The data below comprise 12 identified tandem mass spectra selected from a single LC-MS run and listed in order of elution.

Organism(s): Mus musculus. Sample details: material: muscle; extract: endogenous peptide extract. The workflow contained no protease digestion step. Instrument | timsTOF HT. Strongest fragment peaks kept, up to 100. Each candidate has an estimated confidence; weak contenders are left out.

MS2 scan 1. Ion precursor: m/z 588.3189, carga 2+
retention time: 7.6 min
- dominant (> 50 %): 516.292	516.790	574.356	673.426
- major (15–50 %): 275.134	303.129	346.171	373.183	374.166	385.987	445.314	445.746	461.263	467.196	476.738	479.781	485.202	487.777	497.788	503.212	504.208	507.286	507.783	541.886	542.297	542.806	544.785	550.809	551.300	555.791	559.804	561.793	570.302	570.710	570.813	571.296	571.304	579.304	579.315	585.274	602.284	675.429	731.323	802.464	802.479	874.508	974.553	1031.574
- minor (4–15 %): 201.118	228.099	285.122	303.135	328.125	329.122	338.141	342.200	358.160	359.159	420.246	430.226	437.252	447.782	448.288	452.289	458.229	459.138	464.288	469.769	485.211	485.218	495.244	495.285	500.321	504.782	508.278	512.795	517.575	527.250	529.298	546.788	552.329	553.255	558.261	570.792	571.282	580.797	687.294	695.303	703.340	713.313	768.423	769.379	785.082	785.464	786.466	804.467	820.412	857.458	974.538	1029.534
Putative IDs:
#1 GSGTAEVELKKG [almost certain]
Mods: none | From protein: Pyruvate kinase PKM (Pkm, P52480) | Residues: 126-137 | Protein's organism: Mus musculus | Order not shown by the fragments: L9-K11
Assignments: y6 (673.426), y10 2+ isotope (516.790), y10 2+ (516.292), y5 (574.356), y4 (445.314), prec-H2O 2+ (579.315), y7 (802.464), b6 (503.212), y9 2+ (487.777), y10-NH3 2+ (507.783), b4 (303.129), y10-H2O 2+ (507.286), y11 2+ (559.804), a5 (346.171), b11 2+ (550.809), a4 (275.134), b11-NH3 2+ (542.297), b6-H2O (485.202), y9 (974.553), b5 (374.166), b7 (602.284), y11-NH3 2+ (551.300), y10 (1031.574), b8 (731.323), int(VEL) (342.200), b4-H2O (285.122), int(EVE) (358.160), y8 2+ (437.252), b8-H2O (713.313), int(GTAE) (359.159)

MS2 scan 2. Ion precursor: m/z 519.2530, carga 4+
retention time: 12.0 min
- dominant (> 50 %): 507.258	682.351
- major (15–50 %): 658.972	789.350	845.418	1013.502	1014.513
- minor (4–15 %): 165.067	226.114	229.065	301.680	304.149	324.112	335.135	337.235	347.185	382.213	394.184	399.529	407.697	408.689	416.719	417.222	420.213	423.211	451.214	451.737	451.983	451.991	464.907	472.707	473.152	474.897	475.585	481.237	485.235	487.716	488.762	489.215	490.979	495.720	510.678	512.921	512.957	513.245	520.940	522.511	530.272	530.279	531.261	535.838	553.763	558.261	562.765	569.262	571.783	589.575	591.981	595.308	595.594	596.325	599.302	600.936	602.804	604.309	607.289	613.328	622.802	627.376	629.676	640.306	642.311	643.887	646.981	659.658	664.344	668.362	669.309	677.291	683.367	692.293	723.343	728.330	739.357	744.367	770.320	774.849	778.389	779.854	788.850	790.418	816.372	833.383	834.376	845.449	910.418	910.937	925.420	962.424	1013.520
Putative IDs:
#1 VGVNKMDSTEPAYSEKRY [almost certain]
Mods: none | From protein: Elongation factor 1-alpha 2 (Eef1a2, P62631) | Residues: 150-167 | Protein's organism: Mus musculus | Order not shown by the fragments: G2-K5, S8-T9, P11-A12, E15-Y18
Assignments: y8 2+ (507.258), y5 (682.351), y6 (845.418), y8 isotope (1014.513), y8 (1013.502), y17 3+ (658.972), y13 2+ isotope (789.350), y6 2+ (423.211), int(NKMD) (489.215), y4 (595.308), y13 2+ (788.850), y13-H2O 2+ (779.854), y5-H2O (664.344), b8-NH3 2+ (407.697), y9 2+ (571.783), b7 (744.367), y12 2+ (723.343), y9-H2O 2+ (562.765)

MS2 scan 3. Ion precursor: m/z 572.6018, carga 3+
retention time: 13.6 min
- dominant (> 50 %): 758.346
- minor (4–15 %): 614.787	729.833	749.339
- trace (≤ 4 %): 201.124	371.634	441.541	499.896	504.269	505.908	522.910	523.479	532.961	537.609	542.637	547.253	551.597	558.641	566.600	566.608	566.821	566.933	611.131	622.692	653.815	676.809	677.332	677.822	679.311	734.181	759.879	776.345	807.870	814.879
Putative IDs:
#1 SIGTENTEENRRFY [highly likely]
Mods: none | Order not shown by the fragments: N6-Y14
Assignments: y12 2+ (758.346), y11 2+ (729.833), y12-H2O 2+ (749.339), y9 2+ (614.787), y10 2+ (679.311), prec-NH3 3+ (566.933), b2 (201.124), y13 2+ (814.879), prec-H2O 3+ (566.600)

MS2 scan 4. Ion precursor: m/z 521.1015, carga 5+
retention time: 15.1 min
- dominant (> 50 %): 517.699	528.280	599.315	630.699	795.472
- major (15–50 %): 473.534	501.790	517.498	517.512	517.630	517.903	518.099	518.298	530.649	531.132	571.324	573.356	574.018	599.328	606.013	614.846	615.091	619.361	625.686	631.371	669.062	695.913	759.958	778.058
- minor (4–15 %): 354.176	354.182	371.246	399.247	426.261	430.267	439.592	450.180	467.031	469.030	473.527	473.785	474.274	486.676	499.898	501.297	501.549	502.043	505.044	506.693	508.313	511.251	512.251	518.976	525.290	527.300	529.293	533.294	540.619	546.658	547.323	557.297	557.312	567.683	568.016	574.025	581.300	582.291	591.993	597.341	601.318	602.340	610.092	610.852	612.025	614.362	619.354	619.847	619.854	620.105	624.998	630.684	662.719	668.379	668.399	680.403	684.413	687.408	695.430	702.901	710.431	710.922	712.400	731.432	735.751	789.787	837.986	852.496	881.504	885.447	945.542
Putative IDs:
#1 RIEEALGDKAVFAGRKFRNPKAK [highly likely]
Mods: none | From protein: Beta-enolase (Eno3, P21550) | Residues: 412-434 | Protein's organism: Mus musculus | Order not shown by the fragments: R1-E4, G7-D8, F12-K23
Assignments: b4 (528.280), b5 (599.315), prec-NH3 5+ (517.699), y17 3+ (630.699), y14 2+ (795.472), prec-NH3 5+ isotope (517.903), y13 2+ (759.958), prec-NH3 5+ 2nd isotope (518.099), prec-H2O 5+ (517.498), y14 3+ (530.649), prec-NH3 5+ 3rd isotope (518.298), y15 3+ (573.356), a5 (571.324), b6 (712.400), b5-H2O (581.300), y18 3+ (668.399), a3 (371.246), b4-NH3 (511.251), y12 2+ (710.431), y17 2+ (945.542), b10-H2O 2+ (533.294), b5-NH3 (582.291)

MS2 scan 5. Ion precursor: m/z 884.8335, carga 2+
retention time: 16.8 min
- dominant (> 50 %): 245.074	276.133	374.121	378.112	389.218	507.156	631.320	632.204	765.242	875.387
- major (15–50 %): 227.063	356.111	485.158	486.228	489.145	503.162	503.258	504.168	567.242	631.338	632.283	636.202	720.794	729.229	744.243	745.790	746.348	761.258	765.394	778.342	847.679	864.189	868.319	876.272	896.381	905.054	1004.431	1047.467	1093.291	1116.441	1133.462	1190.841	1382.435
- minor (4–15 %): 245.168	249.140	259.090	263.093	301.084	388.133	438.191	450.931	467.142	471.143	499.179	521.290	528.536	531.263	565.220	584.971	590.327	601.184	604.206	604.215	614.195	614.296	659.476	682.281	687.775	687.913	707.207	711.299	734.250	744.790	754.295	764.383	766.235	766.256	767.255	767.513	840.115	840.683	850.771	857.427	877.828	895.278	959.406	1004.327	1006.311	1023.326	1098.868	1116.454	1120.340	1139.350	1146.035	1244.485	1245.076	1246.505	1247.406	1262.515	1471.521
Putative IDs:
#1 FQINQDEEEEEDED [almost certain]
Mods: none | From protein: Large ribosomal subunit protein eL22 (Rpl22, P67984) | Residues: 115-128 | Protein's organism: Mus musculus | Order not shown by the fragments: F1-Q2, D12-D14
Assignments: y2-H2O (245.074), y3 (378.112), int(DEE) (374.121), y6 (765.242), y4 (507.156), b2 (276.133), b5 (631.320), b3 (389.218), b7 (875.387), b9 (1133.462), b6 (746.348), y5 (636.202), y7-H2O (876.272), b4 (503.258), int(DEE-H2O) (356.111), b8 (1004.431), y4-H2O (489.145), int(DEEE) (503.162), y8 (1023.326), b5-NH3 (614.296), b10 (1262.515), y9-H2O (1120.340), b9-NH3 (1116.454), int(EE) (259.090), int(EEE) (388.133)

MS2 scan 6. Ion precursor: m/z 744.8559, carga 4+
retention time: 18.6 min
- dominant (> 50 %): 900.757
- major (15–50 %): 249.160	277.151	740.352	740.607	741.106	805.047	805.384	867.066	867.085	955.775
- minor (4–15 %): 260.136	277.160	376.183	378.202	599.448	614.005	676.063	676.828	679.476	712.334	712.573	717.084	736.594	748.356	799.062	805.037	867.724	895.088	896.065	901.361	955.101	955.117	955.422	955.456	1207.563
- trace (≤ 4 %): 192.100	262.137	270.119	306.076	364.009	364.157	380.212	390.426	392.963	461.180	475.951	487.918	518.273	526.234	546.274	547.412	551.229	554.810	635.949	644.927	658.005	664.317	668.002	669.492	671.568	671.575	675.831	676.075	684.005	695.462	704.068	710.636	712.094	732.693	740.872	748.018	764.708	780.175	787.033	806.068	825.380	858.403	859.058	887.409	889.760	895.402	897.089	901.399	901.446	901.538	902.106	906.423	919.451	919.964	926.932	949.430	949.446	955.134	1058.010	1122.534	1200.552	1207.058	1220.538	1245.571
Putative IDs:
#1 IYTWGNQEFEQSKRKNPAMYENDK [highly likely]
Mods: none | From protein: Cytochrome b-c1 complex subunit 8 (Uqcrq, Q9CQ69) | Residues: 59-82 | Protein's organism: Mus musculus | Order not shown by the fragments: G5-N6, Q7-F9, E10-E21, D23-K24
Assignments: y22 3+ (900.757), prec-NH3 4+ (740.607), y20 3+ isotope (805.384), a2 (249.160), prec-H2O 4+ (740.352), y21 3+ (867.066), b2 (277.151), y20 3+ (805.047), b3 (378.202), y23 3+ (955.101), y3 (376.183), y20 2+ isotope (1207.563), y18 3+ isotope (748.356), y15 2+ (919.451), y20 2+ (1207.058), y2 (262.137), b4-H2O (546.274), y18 3+ (748.018)

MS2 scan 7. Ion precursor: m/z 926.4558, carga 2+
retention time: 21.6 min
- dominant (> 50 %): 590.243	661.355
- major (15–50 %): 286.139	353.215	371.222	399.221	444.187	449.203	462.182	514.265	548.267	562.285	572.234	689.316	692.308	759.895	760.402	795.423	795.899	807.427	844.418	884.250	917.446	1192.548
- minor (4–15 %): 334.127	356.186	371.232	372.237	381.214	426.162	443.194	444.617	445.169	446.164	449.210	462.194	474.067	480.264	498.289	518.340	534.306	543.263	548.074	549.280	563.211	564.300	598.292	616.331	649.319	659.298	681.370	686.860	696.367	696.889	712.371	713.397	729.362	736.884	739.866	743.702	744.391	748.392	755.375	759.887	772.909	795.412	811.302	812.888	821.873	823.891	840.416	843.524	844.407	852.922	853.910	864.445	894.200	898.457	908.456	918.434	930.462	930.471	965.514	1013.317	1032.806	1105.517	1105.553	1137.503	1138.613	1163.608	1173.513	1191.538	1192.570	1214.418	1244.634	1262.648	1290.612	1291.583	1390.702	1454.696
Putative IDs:
#1 LDGIYVSEKGTVQQADE [almost certain]
Mods: none | Order not shown by the fragments: L1-G3, E8-T11
Assignments: b6 (661.355), y5 (590.243), b3 (286.139), y4 (462.182), b5 (562.285), y5-H2O (572.234), int(DGIY) (449.203), prec-H2O 2+ (917.446), b4 (399.221), b14 2+ isotope (760.402), y6 (689.316), y11 isotope (1192.548), b14 2+ (759.895), b15 2+ (795.412), b7 (748.392), y11 (1191.538), b13-H2O 2+ (686.860), b16-NH3 2+ (844.407), b11 (1163.608), b16 2+ (852.922), b4-H2O (381.214), b12-H2O (1244.634), y3 (334.127), b12 (1262.648), b13 (1390.702), y12 (1290.612)

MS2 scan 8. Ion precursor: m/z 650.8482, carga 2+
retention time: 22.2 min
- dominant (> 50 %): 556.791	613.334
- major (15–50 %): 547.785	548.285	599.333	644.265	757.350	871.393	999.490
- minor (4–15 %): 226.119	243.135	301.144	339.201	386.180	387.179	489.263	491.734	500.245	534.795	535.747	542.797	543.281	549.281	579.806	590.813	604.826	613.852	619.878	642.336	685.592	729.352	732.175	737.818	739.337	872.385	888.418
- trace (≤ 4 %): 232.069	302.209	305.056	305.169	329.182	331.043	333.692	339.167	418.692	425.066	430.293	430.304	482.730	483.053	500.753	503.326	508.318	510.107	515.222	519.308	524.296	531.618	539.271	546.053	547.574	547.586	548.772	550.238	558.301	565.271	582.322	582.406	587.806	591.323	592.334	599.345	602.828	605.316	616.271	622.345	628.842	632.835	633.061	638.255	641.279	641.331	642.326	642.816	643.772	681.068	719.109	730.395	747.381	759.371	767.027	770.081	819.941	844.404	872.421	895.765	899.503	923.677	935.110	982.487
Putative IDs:
#1 RNDEELNKLLG [almost certain]
Mods: none | Order not shown by the fragments: R1-D3
Assignments: b9 2+ (556.791), b10 2+ (613.334), b6 (757.350), b9-H2O 2+ isotope (548.285), b9-H2O 2+ (547.785), b5 (644.265), b7 (871.393), b8 (999.490), b3 (386.180), prec-NH3 2+ (642.336), b8-NH3 2+ (491.734), b8 2+ (500.245), a6 (729.352), b6-H2O (739.337), int(EL) (243.135), y4 (430.304), a5 (616.271), b4 (515.222), y3 (302.209)

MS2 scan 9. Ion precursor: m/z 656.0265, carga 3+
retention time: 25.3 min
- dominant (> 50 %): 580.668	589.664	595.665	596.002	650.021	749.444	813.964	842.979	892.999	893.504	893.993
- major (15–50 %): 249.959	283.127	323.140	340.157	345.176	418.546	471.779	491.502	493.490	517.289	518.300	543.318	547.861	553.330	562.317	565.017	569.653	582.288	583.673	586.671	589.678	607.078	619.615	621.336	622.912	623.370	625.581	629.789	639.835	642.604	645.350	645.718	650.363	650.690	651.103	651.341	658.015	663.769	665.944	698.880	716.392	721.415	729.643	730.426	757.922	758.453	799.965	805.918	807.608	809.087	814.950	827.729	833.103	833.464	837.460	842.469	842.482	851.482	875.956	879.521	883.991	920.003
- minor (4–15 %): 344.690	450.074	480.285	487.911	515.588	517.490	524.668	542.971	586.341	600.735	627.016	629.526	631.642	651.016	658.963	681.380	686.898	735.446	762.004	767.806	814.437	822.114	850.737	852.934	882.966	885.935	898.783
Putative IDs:
#1 KNIGLGFKTPKEAIEGTY [highly likely]
Mods: none | Order not shown by the fragments: K1-I3, G4-F7, K8-T9, P10-A13
Assignments: prec-H2O 3+ (650.021), b17 2+ isotope (893.504), b15 2+ (813.964), b14 2+ (749.444), b17 2+ (892.999), b9-NH3 2+ (471.779), b7 (730.426), y15 2+ (805.918), y2 (283.127), b17-H2O 2+ (883.991), prec-NH3 3+ (650.363), b16 2+ (842.469), y3 (340.157), b16-H2O 2+ (833.464), y5 (582.288), b9 2+ (480.285)

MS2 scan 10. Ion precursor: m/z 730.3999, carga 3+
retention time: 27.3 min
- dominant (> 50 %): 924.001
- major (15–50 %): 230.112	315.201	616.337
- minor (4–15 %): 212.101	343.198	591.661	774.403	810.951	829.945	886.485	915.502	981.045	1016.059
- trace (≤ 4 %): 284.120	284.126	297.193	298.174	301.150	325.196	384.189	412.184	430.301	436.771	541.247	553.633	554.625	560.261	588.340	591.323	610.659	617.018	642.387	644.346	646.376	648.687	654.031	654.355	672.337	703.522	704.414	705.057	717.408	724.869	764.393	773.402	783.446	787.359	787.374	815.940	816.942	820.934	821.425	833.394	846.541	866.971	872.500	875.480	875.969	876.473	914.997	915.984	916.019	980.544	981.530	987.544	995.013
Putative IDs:
#1 ASAIPEGQFIDSKKASEKLLG [almost certain]
Mods: none | Order not shown by the fragments: A1-S2, G7-I10, D11-K14, K18-G21
Assignments: y17 2+ (924.001), a4 (315.201), b3 (230.112), b3-H2O (212.101), b4 (343.198), y15 2+ (810.951), y18 2+ isotope (981.045), y19 2+ (1016.059), y17-NH3 2+ (915.502), y17-H2O 2+ (914.997), y18 2+ (980.544), int(PEGQ) (412.184), y18 3+ (654.031), int(PEGQFI) (672.337), y16 2+ (875.480), y7 (717.408), b16 2+ (815.940), int(PEG) (284.126), y11 2+ (588.340), y16-NH3 2+ (866.971), y6 (646.376), y4 (430.301)

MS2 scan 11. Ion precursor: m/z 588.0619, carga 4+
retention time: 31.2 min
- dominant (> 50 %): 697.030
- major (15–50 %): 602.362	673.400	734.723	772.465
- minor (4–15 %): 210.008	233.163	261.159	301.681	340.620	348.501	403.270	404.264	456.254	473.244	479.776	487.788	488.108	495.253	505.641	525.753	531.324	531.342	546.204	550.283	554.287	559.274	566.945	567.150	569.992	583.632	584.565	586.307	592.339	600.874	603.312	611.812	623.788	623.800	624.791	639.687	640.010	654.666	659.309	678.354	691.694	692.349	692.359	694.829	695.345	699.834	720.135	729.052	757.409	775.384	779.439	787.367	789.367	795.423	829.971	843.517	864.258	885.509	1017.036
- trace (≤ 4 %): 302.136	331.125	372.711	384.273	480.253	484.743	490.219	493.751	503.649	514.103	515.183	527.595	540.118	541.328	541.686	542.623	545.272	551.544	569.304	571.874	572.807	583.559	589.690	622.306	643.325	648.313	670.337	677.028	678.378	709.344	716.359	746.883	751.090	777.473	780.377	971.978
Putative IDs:
#1 FLGDEETVRKAMEAVAAQGKAK [almost certain]
Mods: none | From protein: Phosphoglycerate mutase 2 (Pgam2, O70250) | Residues: 232-253 | Protein's organism: Mus musculus | Order not shown by the fragments: G3-D4, V8-E13, G19-K22
Assignments: y20 3+ (697.030), y7 (673.400), y6 (602.362), y21 3+ (734.723), y8 (772.465), y5 (531.324), a2 (233.163), y4 (403.270), y18 3+ (639.687), b2 (261.159), y16 2+ (829.971), y6 2+ (301.681), y9 (843.517), y15 2+ (779.439), int(VRK) (384.273), prec-H2O 4+ (583.559), b14-H2O 2+ (780.377)

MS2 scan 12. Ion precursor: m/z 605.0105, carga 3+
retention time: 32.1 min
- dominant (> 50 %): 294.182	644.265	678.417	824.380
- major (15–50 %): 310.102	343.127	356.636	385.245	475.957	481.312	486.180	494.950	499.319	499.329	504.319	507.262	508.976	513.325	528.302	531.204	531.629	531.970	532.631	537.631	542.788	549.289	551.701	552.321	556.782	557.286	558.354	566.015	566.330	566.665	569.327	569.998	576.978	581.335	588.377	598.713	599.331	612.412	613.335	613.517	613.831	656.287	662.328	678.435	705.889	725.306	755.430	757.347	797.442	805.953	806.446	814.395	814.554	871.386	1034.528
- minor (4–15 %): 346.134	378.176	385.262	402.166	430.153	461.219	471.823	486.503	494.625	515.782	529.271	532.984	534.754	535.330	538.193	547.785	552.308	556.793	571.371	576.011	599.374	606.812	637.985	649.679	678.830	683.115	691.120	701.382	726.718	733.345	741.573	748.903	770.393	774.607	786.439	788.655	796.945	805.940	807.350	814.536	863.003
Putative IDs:
#1 RNDEELNKLLGKVTIA [almost certain]
Mods: none | Order not shown by the fragments: R1-E5, G11-K12, I15-A16
Assignments: b5 (644.265), b13 2+ (755.430), y4-H2O (385.245), y6 (588.377), b6 (757.347), b14-NH3 2+ (797.442), b7 (871.386), b10 2+ (613.335), b12 2+ (705.889), prec-NH3 3+ (599.331), b14 2+ (805.953), b14-H2O 2+ (796.945), b9 2+ (556.793), y8 (814.536), y9 2+ (471.823), b9-H2O 2+ (547.785)